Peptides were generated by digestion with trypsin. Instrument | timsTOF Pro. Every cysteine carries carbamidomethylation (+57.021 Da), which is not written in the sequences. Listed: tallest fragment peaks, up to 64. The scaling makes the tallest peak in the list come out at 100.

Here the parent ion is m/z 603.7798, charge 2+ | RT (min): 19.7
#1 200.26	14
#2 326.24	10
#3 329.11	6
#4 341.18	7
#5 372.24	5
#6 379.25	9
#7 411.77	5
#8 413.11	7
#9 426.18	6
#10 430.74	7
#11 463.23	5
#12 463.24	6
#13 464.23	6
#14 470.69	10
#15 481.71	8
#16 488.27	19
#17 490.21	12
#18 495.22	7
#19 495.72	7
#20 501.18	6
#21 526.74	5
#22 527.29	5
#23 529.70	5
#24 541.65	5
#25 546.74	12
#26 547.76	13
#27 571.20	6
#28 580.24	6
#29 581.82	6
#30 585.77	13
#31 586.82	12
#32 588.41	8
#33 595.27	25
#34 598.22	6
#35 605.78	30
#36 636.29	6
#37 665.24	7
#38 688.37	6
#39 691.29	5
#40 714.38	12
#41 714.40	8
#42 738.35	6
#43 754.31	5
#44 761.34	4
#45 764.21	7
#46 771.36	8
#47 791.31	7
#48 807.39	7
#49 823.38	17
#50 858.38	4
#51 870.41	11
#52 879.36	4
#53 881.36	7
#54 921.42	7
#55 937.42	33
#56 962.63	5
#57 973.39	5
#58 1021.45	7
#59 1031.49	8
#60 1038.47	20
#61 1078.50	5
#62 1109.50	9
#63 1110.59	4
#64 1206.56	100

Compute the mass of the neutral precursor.
1205.545 Da, which is the difference m/z − 1.00728 multiplied by 2.

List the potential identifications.
PATNSCLNMAK - 0.99

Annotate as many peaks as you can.
y4 = 463.24 | y10-17^2 = 546.74 | parent-17^2 = 595.27 | y7 = 823.38 | b8 = 858.38 | y8 = 937.42 | y9-17 = 1021.45 | y9 = 1038.47 | y10 = 1109.50 | parent = 1206.56

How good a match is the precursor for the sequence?
Compared with the calculated m/z (603.7839), the error amounts to -6.8 ppm.

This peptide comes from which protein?
Uncharacterized protein (CCNA_00519, A0A0H3C615), residues 271 to 281.